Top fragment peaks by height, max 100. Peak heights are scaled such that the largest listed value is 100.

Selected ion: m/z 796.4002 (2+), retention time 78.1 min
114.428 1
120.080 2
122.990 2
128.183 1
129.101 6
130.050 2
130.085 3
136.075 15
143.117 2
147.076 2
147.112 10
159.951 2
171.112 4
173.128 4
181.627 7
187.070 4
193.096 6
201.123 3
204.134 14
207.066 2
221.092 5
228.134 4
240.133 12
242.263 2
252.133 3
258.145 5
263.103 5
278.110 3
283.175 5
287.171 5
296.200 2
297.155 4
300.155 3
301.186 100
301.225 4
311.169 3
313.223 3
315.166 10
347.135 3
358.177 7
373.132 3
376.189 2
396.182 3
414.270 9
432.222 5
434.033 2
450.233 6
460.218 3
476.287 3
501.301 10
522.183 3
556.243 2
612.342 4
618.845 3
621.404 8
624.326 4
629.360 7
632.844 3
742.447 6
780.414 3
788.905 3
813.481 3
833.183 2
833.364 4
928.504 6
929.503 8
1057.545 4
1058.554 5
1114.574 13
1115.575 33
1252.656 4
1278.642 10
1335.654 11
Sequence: GSLGYGEDALQSLPGK
P(correct): 99%
Molecular formula: C69H110N18O25
Calculated monoisotopic mass: 1590.7890 Da
Precursor error: -1.9 ppm
Share of listed intensity explained: 60%
Bonds covered: 13 of 15
Residues whose order the peaks leave open: G1-L3
Assignments: y1-H2O (129.101); y1-NH3 (130.085); immonium Y (136.075); internal LG-CO (143.117); y1 (147.112); internal LG (171.112); internal SL-CO (173.128); internal GE (187.070); internal GY-CO (193.096); internal SL (201.123); y2 (204.134); internal GY (221.092); b3-H2O (240.133); b3 (258.145); internal GYG (278.110); y3-H2O (283.175); a4 (287.171); b4-H2O (297.155); internal DAL (300.155); y3 (301.186); b4 (315.166); internal GEDA (373.132); y4 (414.270); b5-H2O (460.218); y5 (501.301); y6 (629.360); y7 (742.447); y8 (813.481); y9 (928.504); y10 (1057.545); y11 (1114.574)

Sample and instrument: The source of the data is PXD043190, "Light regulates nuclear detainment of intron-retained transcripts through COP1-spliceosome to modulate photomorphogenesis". Species: Arabidopsis thaliana. Protein cleavage by trypsin. Data were collected with HCD fragmentation on Orbitrap Fusion.